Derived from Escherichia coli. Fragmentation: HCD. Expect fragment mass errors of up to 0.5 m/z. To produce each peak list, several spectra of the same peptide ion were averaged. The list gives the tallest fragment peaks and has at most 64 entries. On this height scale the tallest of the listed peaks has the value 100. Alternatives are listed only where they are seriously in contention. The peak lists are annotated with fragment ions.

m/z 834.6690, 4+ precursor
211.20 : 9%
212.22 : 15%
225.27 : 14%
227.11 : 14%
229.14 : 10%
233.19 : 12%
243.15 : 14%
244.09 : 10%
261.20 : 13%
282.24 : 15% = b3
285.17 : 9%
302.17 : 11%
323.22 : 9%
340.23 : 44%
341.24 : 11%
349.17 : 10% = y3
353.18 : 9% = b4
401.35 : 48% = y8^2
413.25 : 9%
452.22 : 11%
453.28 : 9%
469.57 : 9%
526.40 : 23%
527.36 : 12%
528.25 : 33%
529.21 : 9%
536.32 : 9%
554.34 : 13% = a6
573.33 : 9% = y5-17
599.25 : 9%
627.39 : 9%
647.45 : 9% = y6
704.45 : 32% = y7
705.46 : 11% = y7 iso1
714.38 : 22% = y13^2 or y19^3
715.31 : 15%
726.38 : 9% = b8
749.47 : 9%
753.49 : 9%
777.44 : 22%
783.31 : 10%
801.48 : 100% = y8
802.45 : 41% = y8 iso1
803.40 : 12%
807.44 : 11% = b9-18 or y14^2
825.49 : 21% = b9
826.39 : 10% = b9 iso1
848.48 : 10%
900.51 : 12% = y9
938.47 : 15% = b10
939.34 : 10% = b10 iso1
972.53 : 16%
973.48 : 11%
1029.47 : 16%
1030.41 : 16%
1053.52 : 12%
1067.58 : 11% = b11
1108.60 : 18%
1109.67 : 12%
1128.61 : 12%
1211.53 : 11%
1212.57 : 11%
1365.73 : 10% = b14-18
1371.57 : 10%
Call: APLANN[+0.9840]GSVLEQSTPNKWPEWDVPGGQLTTK (prob. 0.75) / APLAN[+0.9840]NGSVLEQSTPNKWPEWDVPGGQLTTK (prob. 0.15)
Same sequence; the site is what is uncertain.
Species: Escherichia coli